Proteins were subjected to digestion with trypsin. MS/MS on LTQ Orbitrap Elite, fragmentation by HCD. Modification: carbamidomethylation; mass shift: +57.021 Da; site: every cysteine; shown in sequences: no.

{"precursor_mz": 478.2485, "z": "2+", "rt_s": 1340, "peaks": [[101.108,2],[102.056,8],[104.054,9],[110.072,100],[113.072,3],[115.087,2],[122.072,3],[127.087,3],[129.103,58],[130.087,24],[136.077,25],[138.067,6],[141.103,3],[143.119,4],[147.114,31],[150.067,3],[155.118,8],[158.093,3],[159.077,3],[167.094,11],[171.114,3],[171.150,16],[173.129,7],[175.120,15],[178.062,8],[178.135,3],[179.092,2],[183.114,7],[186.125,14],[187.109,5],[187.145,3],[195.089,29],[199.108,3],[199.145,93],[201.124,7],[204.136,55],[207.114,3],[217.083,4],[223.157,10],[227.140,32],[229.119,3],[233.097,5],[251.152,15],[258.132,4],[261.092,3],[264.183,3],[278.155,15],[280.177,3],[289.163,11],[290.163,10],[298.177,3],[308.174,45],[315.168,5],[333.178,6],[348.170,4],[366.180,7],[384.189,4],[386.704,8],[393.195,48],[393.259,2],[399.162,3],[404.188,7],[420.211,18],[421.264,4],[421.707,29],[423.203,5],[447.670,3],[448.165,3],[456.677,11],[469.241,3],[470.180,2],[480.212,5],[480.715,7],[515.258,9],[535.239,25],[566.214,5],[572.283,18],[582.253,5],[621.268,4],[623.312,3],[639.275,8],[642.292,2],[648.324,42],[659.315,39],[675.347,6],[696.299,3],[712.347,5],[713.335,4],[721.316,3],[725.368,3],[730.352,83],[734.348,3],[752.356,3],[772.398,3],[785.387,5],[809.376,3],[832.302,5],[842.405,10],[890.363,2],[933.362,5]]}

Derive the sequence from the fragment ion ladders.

The precursor appears at m/z 478.2485 with charge 2+; its neutral mass is 954.482 Da.

y series, reading in from the C-terminus, initial value water plus a proton (19.018):
y1 147.114: +128.096 = K
y2 204.136: +57.022 = G
y3 333.178: +129.042 = E
y4 420.211: +87.033 = S
y5 535.239: +115.028 = D
y6 648.324: +113.085 = L/I
y7 785.387: +137.063 = H
y8 842.405: +57.018 = G
Beyond the last y ion, up to the whole peptide (MH+): 113.08 = L/I

b ladder (N-terminus first), start = proton (1.007):
b2 171.114: +170.107 = a gap that may be A + V, or G + L/I (this step gives no order)
b3 308.174: +137.060 = H
b? 752.356: +444.182 = a gap (residues unknown)
b? 809.376: +57.020 = G
The gap from the last b ion to the whole peptide (MH+, less water) is 128.10, which corresponds to K

matched_peptide = LGHLDSEGK; calculated_mass = 954.477 Da. Caveat: nothing in these steps tells L from I.

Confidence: near certain
Peaks accounted for:
K immonium: 101.108
E immonium: 102.056
H immonium: 110.072
y1-H2O: 129.103
y1-NH3: 130.087
a2: 143.119
y1: 147.114
b2: 171.114
y2-H2O: 186.125
y2-NH3: 187.109
y2: 204.136
a3: 280.177
b3-H2O: 290.163
b3: 308.174
y3-H2O: 315.168
y3: 333.178
int HLD: 366.180
y7-H2O 2+: 384.189
y7 2+: 393.195
y4: 420.211
y8 2+: 421.707
int GHLD: 423.203
prec-H2O 2+: 469.241
y5: 535.239
y6: 648.324
b7-H2O: 734.348
b7: 752.356
y7: 785.387
b8: 809.376
y8: 842.405